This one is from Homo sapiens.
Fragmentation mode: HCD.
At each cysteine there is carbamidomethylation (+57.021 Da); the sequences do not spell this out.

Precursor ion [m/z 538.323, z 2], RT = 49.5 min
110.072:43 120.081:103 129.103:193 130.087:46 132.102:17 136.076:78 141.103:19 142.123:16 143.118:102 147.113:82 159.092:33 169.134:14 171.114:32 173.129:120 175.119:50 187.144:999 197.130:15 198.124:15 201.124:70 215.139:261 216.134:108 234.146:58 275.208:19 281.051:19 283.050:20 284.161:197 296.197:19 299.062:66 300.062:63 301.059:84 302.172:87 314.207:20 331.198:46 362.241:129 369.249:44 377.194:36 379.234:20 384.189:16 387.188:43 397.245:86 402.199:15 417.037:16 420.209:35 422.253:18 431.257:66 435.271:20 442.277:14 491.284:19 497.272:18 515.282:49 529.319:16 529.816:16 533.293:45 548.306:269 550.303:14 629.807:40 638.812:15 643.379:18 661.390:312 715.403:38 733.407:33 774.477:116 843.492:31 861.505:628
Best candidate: TLSILGESKK
Match probability: 99%
Mods: none | Chemical formula: C47H86N12O16 | Calculated mass: 1074.6285 Da | Intensity explained: 79% | Protein: Alsin (ALS2, Q96Q42) | Organism: Homo sapiens | Residues whose order the peaks leave open: T1-L2
Marked peaks: 187.144 [a(2)] | 861.505 [y(8)] | 661.390 [y(6)] | 548.306 [y(5)] | 215.139 [b(2)] | 284.161 [b(3)-H2O] | 129.103 [y(1)-H2O] | 362.241 [y(3)] | 173.129 [internal LS-CO] | 774.477 [y(7)] | 216.134 [internal SK] | 143.118 [internal LG-CO] | 302.172 [b(3)] | 397.245 [b(4)-H2O] | 147.113 [y(1)] | 201.124 [internal LS] | 431.257 [y(8)++] | 130.087 [y(1)-NH3] | 331.198 [y(6)++] | 387.188 [internal LGES] | 171.114 [internal LG] | 843.492 [y(8)-H2O] | 314.207 [internal LSI] | 275.208 [y(2)] | 296.197 [internal LSI-H2O] | 491.284 [y(4)] | 643.379 [y(6)-H2O] | 422.253 [y(8)-H2O++] | 529.816 [precursor-H2O++ isotope] | 529.319 [precursor-H2O++] | 197.130 [b(2)-H2O] | 402.199 [internal GESK] | 198.124 [internal SK-H2O]